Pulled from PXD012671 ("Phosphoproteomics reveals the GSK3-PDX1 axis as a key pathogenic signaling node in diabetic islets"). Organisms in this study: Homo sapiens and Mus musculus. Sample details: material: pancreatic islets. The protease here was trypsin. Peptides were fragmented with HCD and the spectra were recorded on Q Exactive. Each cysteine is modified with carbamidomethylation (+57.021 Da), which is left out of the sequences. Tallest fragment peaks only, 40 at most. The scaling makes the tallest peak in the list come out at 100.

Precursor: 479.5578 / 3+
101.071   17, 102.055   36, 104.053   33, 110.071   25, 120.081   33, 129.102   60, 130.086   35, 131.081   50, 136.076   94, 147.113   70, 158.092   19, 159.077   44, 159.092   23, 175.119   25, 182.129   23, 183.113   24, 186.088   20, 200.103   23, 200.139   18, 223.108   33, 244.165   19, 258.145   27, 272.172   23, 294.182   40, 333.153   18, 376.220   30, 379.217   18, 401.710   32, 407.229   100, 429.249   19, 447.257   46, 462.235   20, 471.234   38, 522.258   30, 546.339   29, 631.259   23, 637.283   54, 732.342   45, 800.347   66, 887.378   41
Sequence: DKEEEMEVATQK
P(correct): 90%
Elemental formula: C58H97N15O25S
Calculated monoisotopic mass: 1435.6501 Da
Mass error: +1.0 ppm
Share of listed intensity explained: 28%
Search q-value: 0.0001
Taxon: Homo sapiens
Residues whose order the peaks leave open: D1-E5, M6-V8, T10-Q11
Fragment ions:
mz,ion
101.071,imm(Q)
102.055,imm(E)
104.053,imm(M)
129.102,y1-H2O
130.086,y1-NH3
147.113,y1
258.145,y2-NH3
376.220,y3
429.249,y4-H2O
447.257,y4
631.259,b5
Probably co-isolated: ASYDDPYK [z=2] - b2 159.077, y3 407.229, y4 522.258, y5 637.283, y6 800.347, y7 887.378